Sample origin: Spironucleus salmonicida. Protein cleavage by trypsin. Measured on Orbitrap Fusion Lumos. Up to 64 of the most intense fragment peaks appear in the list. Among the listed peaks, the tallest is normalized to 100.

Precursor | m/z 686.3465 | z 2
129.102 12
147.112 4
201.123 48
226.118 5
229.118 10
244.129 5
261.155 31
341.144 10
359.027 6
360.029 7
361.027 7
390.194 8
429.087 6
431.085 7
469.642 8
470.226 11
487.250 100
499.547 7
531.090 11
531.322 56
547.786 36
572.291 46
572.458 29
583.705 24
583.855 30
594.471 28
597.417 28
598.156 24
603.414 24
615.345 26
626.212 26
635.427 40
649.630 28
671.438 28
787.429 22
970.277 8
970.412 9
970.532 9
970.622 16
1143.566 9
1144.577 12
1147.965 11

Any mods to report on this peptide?
No modifications to list.

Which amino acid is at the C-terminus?
The residue is lysine (K).

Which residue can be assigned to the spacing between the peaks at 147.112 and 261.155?
That is a gap of 114.043, so it matches asparagine (N) (residue mass 114.043).

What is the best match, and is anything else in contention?
DLGGNQTAKPENK
How sure: 0.99

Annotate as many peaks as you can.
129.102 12 y1-H2O
147.112 4 y1
201.123 48 a2
226.118 5 unassigned
229.118 10 b2
244.129 5 y2-NH3
261.155 31 y2
341.144 10 PEN internal
359.027 6 unassigned
360.029 7 unassigned
361.027 7 unassigned
390.194 8 y3
429.087 6 unassigned
431.085 7 unassigned
469.642 8 unassigned
470.226 11 y4-NH3
487.250 100 y4
499.547 7 unassigned
531.090 11 unassigned
531.322 56 unassigned
547.786 36 unassigned
572.291 46 y11^2+
572.458 29 unassigned
583.705 24 unassigned
583.855 30 unassigned
594.471 28 unassigned
597.417 28 unassigned
598.156 24 unassigned
603.414 24 unassigned
615.345 26 y5
626.212 26 unassigned
635.427 40 unassigned
649.630 28 unassigned
671.438 28 unassigned
787.429 22 y7
970.277 8 unassigned
970.412 9 unassigned
970.532 9 unassigned
970.622 16 unassigned
1143.566 9 y11
1144.577 12 y11 isotope
1147.965 11 unassigned

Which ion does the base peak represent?
The identity of the m/z 487.250 peak is y4: the last 4 residues (PENK), charge 1+.

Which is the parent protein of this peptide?
Dynein regulatory complex protein 1/2 N-terminal domain-containing protein (SS50377_15521, V6LJG3), residues 564 to 576.

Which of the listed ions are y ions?
y1, y2, y3, y4, y5, y7 and y11.